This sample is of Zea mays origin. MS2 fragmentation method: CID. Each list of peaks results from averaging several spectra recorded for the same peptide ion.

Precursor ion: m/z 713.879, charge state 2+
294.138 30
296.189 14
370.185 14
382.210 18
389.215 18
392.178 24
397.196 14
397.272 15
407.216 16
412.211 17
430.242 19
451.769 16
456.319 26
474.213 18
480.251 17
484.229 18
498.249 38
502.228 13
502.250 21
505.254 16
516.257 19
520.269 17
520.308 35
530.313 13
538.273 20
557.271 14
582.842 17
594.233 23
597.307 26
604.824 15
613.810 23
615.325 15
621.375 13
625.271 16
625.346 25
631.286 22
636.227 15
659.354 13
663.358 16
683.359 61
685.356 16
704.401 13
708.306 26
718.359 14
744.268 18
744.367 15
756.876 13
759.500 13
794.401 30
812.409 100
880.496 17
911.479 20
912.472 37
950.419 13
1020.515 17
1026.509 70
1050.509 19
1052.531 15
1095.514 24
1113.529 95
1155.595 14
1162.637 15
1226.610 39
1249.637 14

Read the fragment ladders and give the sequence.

Since the precursor at m/z 713.879 has charge 2+, its neutral mass is 1425.743 Da.

y ladder, read from the C-terminal end, beginning with water plus a proton (19.018):
y2 294.138: +275.120 = a gap consistent with F + Q, or K + M(+15.99)
y4 520.308: +226.170 = tentatively L/I + L/I
y5 683.359: +163.051 = Y
y6 812.409: +129.050 = E
y7 911.479: +99.070 = V
y8 1026.509: +115.030 = D
y9 1113.529: +87.020 = S
y10 1226.610: +113.081 = L/I
What is left from the last y ion to MH+: 200.14 = residues not identified by this step

b ions read from the N-terminal end; the starting point is a proton (1.007):
b(n) 516.257: +515.250 = residues not identified by this step
b(n) 615.325: +99.068 = V
b(n) 744.367: +129.042 = E
b(n) 1020.515: +276.148 = a gap consistent with L/I + Y
Going from the last b ion to the whole peptide (MH+ minus water): 388.23 = residues not identified by this step

Joining the ladders at b 1020.515 and y 520.308: 113.06 = L/I
Joining the ladders at b 1020.515 and y 294.138: 113.11 = L/I

The steps fix (200.14 Da)LSDVEYLL(275.120 Da), where a mass stands for residues that they leave open. L = Leu or Ile.

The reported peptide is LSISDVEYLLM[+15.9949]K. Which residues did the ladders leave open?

- LS: calculated 200.116, observed 200.14
- M[+15.9949]K: calculated 275.130, observed 275.120
Calculated mass 1425.743 Da; observed 1425.743 Da.

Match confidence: near certain, 99%
Explained peaks:
294.138 y(2)
520.308 y(4)
683.359 y(5)
812.409 y(6)
911.479 y(7)
1026.509 y(8)
1113.529 y(9)
557.271 y(9)^2+
1226.610 y(10)
613.810 y(10)^2+
516.257 b(5)
615.325 b(6)
744.367 b(7)
1020.515 b(9)
389.215 y(3)-H2O
794.401 y(6)-H2O
1095.514 y(9)-H2O
1249.637 y(11)-CH4SO
296.189 b(3)-H2O
498.249 b(5)-H2O
597.307 b(6)-H2O
392.178 int(VEY)
505.254 int(VEYL)